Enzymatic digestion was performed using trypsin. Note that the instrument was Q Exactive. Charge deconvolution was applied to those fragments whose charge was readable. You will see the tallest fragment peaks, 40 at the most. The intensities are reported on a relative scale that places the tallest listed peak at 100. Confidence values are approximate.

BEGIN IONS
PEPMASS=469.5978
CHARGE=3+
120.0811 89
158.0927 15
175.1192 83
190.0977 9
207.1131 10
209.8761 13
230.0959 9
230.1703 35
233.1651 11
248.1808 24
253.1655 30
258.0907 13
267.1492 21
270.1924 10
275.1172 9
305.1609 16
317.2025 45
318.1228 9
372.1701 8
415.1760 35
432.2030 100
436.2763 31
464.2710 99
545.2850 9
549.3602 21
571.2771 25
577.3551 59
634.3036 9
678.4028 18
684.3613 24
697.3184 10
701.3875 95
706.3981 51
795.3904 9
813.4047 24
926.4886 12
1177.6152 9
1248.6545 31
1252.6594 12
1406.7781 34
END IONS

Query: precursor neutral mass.
Neutral mass = 3 × (m/z − 1.00728) = 1405.772 Da.

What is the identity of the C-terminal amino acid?
Arginine (R).

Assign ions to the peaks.
immonium F 120.0811, y1-NH3 158.0927, y1 175.1192, int(PC[+57.0215]-CO) 230.0959, cleaved tag 230.1703, int(PC[+57.0215]) 258.0907, int(IR) 270.1924, b1 317.2025, y2-NH3 318.1228, y3-NH3 415.1760, y3 432.2030, a2 436.2763, b2 464.2710, a3 549.3602, y4-NH3 571.2771, b3 577.3551, a4 678.4028, y5-NH3 684.3613, y5 701.3875, b4 706.3981, y6-NH3 813.4047, y7-NH3 926.4886, precursor 1406.7781

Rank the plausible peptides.
[+229.1629]-SFLEIRPC[+57.0215]R (99%)

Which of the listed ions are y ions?
y1, y3 and y5.

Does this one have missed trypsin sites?
The peptide contains none.